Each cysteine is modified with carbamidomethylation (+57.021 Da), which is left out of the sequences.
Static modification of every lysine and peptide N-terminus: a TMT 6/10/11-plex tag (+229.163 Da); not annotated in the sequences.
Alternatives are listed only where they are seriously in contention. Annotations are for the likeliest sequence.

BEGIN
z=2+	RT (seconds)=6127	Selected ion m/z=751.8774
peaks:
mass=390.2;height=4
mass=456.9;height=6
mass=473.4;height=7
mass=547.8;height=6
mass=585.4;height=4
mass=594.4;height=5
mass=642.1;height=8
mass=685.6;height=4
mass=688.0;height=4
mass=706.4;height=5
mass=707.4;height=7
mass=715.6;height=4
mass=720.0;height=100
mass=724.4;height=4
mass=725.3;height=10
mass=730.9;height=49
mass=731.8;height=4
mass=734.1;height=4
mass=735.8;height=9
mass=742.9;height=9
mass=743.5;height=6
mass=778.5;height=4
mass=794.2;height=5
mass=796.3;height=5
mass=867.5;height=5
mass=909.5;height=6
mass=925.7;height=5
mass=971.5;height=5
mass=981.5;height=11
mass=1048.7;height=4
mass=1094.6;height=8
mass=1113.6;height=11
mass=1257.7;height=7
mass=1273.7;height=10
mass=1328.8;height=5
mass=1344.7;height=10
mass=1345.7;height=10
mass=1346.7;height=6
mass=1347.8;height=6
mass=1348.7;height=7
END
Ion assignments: 390.2: b1+, 594.4: b3+, 725.3: b4+, 742.9: prec-H2O++, 796.3: b5+, 867.5: b6+, 909.5: y8+, 981.5: b7+, 1094.6: b8+, 1113.6: y10+, 1257.7: b9+, 1328.8: b10+
Candidate peptides:
1. CGFMAANLYAR (prob. 0.99)
Mods: only the fixed ones | Formula: C63[13C]4H104N17[15N]O17S2 | Calculated monoisotopic mass: 1501.7373 Da | Error: +2.0 ppm | Explained intensity: 22% | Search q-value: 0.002 | From protein: Coatomer subunit beta (COPB1, P53618) | Observed mass: 1501.740 Da | Specificity: one end was not made by the enzyme | Order taken from the database: G2-F3

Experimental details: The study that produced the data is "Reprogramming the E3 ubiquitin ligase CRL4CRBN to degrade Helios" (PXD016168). This one is from Homo sapiens. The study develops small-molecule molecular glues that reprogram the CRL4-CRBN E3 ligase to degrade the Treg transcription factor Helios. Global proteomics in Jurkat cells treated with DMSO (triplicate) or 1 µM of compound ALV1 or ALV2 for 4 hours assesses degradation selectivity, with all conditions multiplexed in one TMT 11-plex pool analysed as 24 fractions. Experimental condition: run type: fraction series; strain: Jurkat; material: cells; health: T-cell acute lymphoblastic leukemia cell line; time: 4 hours; tmt channels: vehicle (DMSO) x3, ALV1 1 µM, ALV2 1 µM; fraction: 15. Cleavage enzyme: trypsin. Acquisition details: instrument Orbitrap Fusion Lumos, fragmentation CID. Expect fragment mass errors of up to 0.5 m/z.